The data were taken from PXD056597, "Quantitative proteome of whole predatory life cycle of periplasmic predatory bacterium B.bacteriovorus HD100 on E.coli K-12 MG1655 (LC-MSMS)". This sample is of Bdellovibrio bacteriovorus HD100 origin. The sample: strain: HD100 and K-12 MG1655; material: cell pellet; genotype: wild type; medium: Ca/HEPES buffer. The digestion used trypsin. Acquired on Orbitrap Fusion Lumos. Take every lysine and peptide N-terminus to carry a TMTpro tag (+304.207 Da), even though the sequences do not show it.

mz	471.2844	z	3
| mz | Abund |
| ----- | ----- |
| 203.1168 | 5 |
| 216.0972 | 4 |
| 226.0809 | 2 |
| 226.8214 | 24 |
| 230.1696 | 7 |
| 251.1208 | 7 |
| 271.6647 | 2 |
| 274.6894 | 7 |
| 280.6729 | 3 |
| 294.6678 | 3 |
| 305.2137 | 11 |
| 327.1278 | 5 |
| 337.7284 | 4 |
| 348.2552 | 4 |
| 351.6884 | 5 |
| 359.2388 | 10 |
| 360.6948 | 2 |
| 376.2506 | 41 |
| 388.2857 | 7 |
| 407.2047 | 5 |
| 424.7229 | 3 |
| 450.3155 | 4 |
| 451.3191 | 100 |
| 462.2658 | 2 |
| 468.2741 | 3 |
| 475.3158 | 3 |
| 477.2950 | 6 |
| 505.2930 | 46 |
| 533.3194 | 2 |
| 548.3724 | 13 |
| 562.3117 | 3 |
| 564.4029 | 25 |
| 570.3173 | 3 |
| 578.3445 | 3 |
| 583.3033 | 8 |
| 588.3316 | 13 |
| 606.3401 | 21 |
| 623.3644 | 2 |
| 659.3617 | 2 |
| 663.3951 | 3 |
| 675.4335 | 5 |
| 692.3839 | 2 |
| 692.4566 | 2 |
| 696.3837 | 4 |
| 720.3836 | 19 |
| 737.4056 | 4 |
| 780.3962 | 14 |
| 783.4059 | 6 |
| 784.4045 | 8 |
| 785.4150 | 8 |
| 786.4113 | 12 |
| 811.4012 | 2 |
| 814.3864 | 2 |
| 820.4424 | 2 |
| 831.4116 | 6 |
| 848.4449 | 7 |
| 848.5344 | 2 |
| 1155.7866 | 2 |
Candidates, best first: {"AETNQLK": "very strong, 99%"}
Precursor mass error: -1.0 ppm; Intensity explained: 60%; Bonds covered: 6 of 6; Source protein: histidine kinase (asgA, Q6MI65); Location: 256-262; Protein's organism: Bdellovibrio bacteriovorus; Measured neutral mass: 1410.831 Da; Residues the ladder does not order: none
Ion assignments: 216.10 [TN internal] | 305.21 [cleaved tag] | 348.26 [a1] | 376.25 [b1] | 451.32 [y1] | 477.30 [a2] | 505.29 [b2] | 564.40 [y2] | 578.34 [a3] | 588.33 [b3-H2O] | 606.34 [b3] | 675.43 [y3-NH3] | 692.38 [a4] | 692.46 [y3] | 720.38 [b4] | 820.44 [a5] | 831.41 [b5-NH3] | 848.44 [b5]